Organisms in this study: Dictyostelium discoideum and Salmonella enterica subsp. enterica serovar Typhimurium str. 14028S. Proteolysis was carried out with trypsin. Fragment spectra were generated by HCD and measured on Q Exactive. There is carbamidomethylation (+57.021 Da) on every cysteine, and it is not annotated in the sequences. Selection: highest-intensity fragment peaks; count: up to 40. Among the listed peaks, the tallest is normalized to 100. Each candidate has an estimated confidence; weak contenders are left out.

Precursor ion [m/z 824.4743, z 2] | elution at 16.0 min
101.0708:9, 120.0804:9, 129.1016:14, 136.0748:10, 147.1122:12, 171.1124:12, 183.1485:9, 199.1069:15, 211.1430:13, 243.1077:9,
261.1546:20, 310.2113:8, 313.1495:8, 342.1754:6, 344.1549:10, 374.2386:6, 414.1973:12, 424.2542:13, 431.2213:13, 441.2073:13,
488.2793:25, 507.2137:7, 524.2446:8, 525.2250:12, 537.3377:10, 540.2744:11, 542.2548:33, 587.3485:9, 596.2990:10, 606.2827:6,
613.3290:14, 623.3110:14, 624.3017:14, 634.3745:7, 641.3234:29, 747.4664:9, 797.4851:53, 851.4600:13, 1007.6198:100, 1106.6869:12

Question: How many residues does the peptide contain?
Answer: Number of residues: 15.

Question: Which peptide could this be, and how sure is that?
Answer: {"TPTNQVPIPLVNINK": "confident"}

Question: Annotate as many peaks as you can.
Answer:
- y1, 147.1122
- y2, 261.1546
- y3, 374.2386
- y4, 488.2793
- y5, 587.3485
- y7, 797.4851
- y9, 1007.6198
- y10, 1106.6869
- b2, 199.1069
- b4, 414.1973
- b5, 542.2548
- b6, 641.3234
- b8, 851.4600
- y1-H2O, 129.1016
- b5-H2O, 524.2446
- b5-NH3, 525.2250
- b6-H2O, 623.3110
- b6-NH3, 624.3017
- a2, 171.1124
- a6, 613.3290
- internal PI-CO, 183.1485
- internal PI, 211.1430
- internal NQ, 243.1077
- internal VPI, 310.2113
- internal PTN, 313.1495
- internal NQV, 342.1754
- internal TNQ, 344.1549
- internal PLVN, 424.2542
- internal PTNQ, 441.2073
- internal PLVNI, 537.3377
- internal PTNQV, 540.2744
- imm(Q), 101.0708

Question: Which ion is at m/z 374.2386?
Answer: Ion y3 is the peak at m/z 374.2386: the last 3 residues (INK), charge 1+.

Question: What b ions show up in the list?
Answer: b2, b4, b5, b6 and b8.

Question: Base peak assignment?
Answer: Ion: y9. m/z: 1007.6198. Corresponds to the last 9 residues (PIPLVNINK), charge 1+.

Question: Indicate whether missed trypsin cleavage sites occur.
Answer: Missed sites: 0.